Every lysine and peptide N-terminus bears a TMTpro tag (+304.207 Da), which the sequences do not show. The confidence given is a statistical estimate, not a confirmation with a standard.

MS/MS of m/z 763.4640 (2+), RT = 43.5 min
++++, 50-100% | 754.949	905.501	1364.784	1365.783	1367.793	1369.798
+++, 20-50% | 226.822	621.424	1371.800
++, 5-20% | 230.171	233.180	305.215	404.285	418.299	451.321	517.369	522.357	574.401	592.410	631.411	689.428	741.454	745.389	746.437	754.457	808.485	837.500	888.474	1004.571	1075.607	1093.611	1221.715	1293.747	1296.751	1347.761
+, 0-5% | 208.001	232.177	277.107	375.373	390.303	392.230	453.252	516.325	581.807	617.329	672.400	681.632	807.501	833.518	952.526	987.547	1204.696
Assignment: IRDTDVAK - 99%
Chemical formula: C54[13C]14H118N14[15N]4O20; Calculated mass: 1524.9121 Da; Precursor mass error: +0.9 ppm; Matched intensity: 31%; Backbone bonds with an ion: 6 of 7; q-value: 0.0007; Precursor neutral mass: 1524.913 Da
Ion assignments: 305.215 is tag ion | 390.303 is a1 | 418.299 is b1 | 451.321 is y1 | 453.252 is b5++ | 522.357 is y2 | 574.401 is b2 | 621.424 is y3 | 672.400 is b3-NH3 | 689.428 is b3 | 754.457 is parent-H2O++ | 754.949 is parent-NH3++ | 837.500 is y5 | 888.474 is b5-NH3 | 905.501 is b5 | 952.526 is y6 | 987.547 is b6-NH3 | 1004.571 is b6 | 1075.607 is b7

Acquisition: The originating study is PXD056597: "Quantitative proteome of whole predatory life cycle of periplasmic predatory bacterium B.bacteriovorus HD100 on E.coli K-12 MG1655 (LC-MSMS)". This one is from Bdellovibrio bacteriovorus HD100. Sample conditions: strain: HD100 and K-12 MG1655; material: cell pellet; genotype: wild type; medium: Ca/HEPES buffer. Proteins were subjected to digestion with trypsin. Spectra were acquired on Orbitrap Fusion Lumos.